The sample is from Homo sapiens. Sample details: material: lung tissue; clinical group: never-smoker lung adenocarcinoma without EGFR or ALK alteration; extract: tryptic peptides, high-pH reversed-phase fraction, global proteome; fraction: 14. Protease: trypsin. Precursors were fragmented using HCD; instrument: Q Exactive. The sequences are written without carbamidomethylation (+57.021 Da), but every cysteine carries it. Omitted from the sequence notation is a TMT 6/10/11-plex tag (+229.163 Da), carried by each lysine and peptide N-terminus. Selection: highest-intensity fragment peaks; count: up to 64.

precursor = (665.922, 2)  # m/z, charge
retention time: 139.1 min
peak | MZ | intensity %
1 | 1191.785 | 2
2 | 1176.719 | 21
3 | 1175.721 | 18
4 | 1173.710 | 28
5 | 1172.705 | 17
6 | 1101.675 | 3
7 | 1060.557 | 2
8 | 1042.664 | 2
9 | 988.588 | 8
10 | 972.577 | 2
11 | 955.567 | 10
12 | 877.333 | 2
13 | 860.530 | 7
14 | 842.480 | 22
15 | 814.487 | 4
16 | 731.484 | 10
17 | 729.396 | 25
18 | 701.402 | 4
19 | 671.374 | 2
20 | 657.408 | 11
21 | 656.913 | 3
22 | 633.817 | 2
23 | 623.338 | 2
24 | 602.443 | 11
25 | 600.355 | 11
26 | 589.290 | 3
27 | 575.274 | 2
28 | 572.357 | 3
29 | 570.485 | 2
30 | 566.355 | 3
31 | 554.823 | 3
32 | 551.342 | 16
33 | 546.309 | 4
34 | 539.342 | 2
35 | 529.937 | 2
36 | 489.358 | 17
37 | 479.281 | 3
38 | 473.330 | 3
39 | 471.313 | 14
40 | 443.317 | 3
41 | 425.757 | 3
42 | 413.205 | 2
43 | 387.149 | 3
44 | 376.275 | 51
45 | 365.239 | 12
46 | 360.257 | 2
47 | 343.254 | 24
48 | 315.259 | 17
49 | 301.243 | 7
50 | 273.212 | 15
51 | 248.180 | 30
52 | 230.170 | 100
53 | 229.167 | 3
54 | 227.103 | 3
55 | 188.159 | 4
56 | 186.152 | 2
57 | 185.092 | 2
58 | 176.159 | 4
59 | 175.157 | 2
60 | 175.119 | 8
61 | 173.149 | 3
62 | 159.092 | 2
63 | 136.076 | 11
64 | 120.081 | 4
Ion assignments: 376.275 is y1, 489.358 is y2, 602.443 is y3, 731.484 is y4, 860.530 is y5, 988.588 is y6, 343.254 is b1, 471.313 is b2, 600.355 is b3, 729.396 is b4, 842.480 is b5, 955.567 is b6, 315.259 is a1, 443.317 is a2, 572.357 is a3, 701.402 is a4, 814.487 is a5, 656.913 is precursor-H2O(2+), 657.408 is precursor-NH3(2+), 387.149 is int. QEE, 230.170 is tag ion
Top candidate: LQEELLK
Reliability: 90%
Other possibilities: LQEEIIK (5%)
Calculated mass: 1329.8273 Da
Explained intensity: 57%
Backbone bonds with an ion: 6 of 6
Observed mass: 1329.829 Da